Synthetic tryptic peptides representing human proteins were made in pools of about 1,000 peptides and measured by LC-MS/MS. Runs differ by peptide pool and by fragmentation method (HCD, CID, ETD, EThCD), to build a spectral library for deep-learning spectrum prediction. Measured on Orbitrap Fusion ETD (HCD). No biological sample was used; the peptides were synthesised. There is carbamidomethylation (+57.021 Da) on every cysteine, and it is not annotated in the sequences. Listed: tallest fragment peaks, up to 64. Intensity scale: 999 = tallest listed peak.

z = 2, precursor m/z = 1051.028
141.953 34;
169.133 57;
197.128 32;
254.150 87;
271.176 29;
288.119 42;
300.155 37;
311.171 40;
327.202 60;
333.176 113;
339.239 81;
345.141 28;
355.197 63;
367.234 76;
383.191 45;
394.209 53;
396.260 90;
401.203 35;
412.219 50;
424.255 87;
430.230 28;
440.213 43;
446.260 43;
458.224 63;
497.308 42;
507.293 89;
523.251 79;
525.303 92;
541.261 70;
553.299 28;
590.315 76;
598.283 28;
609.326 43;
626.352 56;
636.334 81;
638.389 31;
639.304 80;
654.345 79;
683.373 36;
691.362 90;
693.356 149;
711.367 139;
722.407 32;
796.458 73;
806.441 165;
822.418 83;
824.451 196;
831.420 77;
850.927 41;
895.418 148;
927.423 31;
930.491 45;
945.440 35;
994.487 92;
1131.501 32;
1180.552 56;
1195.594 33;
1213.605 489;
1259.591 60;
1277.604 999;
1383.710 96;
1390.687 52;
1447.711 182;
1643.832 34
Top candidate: IGETGPVGLPGEVGM[+15.9949]TGSIGEK (prob. 0.99)
Modifications: oxidation on M15 | Monoisotopic mass: 2100.0409 Da | Backbone bonds with an ion: 13 of 21 | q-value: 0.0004 | Neutral mass: 2100.041 Da | Order not fixed by the main ion series: I1-E3, P6-V7, G11-E12, G14-M15, G17-S18, G20-K22
Annotated peaks: 169.133 = int(PV-CO), 197.128 = int(PV), 254.150 = int(GPV), 288.119 = int(GET), 300.155 = b3, 311.171 = int(GPVG), 333.176 = y3, 345.141 = int(GETG), 355.197 = int(TGPV), 367.234 = int(PVGL), 383.191 = b4-H2O, 401.203 = b4, 430.230 = a5, 440.213 = b5-H2O, 446.260 = y4, 458.224 = b5, 590.315 = y6, 626.352 = a7, 636.334 = b7-H2O, 639.304 = y13^2, 654.345 = b7, 683.373 = a8, 691.362 = y7, 693.356 = b8-H2O, 711.367 = b8, 796.458 = a9, 806.441 = b9-H2O, 822.418 = y17^2, 824.451 = b9, 831.420 = y9-CH4SO, 850.927 = y18^2, 895.418 = y9, 930.491 = y10-CH4SO, 994.487 = y10, 1180.552 = y12, 1213.605 = y13-CH4SO, 1259.591 = y13-H2O, 1277.604 = y13, 1383.710 = y15-CH4SO, 1390.687 = y14, 1447.711 = y15, 1643.832 = y17